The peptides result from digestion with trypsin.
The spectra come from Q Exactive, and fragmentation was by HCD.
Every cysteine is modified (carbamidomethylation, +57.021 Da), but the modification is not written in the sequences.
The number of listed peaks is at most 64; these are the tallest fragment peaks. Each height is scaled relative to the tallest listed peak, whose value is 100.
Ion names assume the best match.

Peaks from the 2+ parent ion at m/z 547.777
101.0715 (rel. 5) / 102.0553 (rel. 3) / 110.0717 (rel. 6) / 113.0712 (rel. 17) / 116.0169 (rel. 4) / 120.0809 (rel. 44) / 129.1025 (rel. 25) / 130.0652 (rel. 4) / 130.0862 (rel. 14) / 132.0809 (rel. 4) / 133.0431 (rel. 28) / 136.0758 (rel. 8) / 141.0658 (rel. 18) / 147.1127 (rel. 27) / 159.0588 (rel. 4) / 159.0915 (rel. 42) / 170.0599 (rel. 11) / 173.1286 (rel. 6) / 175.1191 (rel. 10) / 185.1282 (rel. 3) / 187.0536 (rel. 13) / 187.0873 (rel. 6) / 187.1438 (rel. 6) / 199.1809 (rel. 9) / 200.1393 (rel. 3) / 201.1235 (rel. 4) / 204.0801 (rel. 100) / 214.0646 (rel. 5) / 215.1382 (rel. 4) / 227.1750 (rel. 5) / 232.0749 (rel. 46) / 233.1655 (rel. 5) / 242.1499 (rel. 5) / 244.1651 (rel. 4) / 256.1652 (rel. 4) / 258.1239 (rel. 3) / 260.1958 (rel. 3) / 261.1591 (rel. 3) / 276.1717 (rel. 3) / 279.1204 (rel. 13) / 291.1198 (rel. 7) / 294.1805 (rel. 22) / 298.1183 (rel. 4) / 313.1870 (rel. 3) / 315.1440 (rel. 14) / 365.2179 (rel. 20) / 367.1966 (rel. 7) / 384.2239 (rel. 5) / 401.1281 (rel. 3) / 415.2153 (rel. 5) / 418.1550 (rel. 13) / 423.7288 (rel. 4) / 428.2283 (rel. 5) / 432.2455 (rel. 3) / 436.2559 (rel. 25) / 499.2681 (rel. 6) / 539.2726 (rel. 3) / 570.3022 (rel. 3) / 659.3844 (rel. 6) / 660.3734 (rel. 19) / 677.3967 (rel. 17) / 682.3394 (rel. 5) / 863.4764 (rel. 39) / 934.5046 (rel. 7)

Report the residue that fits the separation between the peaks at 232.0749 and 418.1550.
With a residue mass of 186.0793, tryptophan (W) matches the gap of 186.0801.

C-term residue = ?
Lysine, symbol K.

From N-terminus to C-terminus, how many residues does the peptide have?
9 residues.

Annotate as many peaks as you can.
y1 +K at 147.1127, y2 +F at 294.1805, y3 +A at 365.2179, y4 +A at 436.2559, y6 +QL at 677.3967, y7 +W at 863.4764, y7 2+ at 432.2455, b2 +CA at 232.0749, b3 +W at 418.1550, y1-H2O at 129.1025, y1-NH3 at 130.0862, y2-H2O at 276.1717, y6-NH3 at 660.3734, y7-NH3 2+ at 423.7288, b2-H2O at 214.0646, a1 at 133.0431, a2 at 204.0801, internal-LA at 185.1282, internal-QL at 242.1499, internal-LAA at 256.1652, internal-AW at 258.1239, internal-QLA at 313.1870, internal-WQ at 315.1440, internal-QLAA at 384.2239, internal-WQL at 428.2283, internal-AWQL at 499.2681, Q immonium at 101.0715, F immonium at 120.0809, W immonium at 159.0915

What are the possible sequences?
CAWQLAAFK (almost certain)

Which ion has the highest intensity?
m/z 204.0801 is assigned as a2, that is, the first 2 residues (CA), charge 1+, minus CO.